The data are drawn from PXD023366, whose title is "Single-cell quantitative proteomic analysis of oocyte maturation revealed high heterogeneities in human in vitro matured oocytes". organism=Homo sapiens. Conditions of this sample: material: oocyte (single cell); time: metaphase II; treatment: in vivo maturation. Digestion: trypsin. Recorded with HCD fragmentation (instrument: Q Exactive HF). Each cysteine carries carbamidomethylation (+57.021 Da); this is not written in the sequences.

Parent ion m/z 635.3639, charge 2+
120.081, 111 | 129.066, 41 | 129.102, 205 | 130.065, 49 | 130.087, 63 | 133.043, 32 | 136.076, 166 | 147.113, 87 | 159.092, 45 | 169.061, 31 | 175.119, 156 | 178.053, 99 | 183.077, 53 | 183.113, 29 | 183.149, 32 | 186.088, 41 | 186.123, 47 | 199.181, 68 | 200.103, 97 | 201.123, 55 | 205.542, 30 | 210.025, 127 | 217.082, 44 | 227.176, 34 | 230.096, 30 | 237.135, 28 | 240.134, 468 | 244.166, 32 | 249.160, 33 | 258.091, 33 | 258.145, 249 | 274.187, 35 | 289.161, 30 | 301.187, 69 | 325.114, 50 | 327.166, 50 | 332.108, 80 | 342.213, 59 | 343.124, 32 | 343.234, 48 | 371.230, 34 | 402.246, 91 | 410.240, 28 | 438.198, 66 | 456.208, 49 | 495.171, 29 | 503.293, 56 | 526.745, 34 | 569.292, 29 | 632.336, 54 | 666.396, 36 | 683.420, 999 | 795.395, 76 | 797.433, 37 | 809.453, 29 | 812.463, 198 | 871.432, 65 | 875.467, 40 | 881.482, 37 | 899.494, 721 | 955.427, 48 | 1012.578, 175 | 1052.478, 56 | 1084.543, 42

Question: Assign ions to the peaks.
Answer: y1 at 175.119, int. SL-H2O at 183.113, int. LL-CO at 199.181, int. SL at 201.123, int. LL at 227.176, b3-H2O at 240.134, b3 at 258.145, y2 at 274.187, y6^2 at 342.213, a4 at 343.234, b4 at 371.230, y3 at 402.246, int. PAIQ at 410.240, b6-H2O at 569.292, y6-NH3 at 666.396, y6 at 683.420, y7 at 812.463, y8-H2O at 881.482, y8 at 899.494, y9 at 1012.578

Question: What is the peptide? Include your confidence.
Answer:
1. GSLLSEPAIQVR (very strong, 99%)
Probably mixed in: TDDYLDQPCYETINR, charge 3, m/z 634.95; its peaks: b2 at 217.082, y2 at 289.161, b3 at 332.108, b4 at 495.171, y4 at 503.293, y5 at 632.336, y6 at 795.395, y7 at 955.427, y8 at 1052.478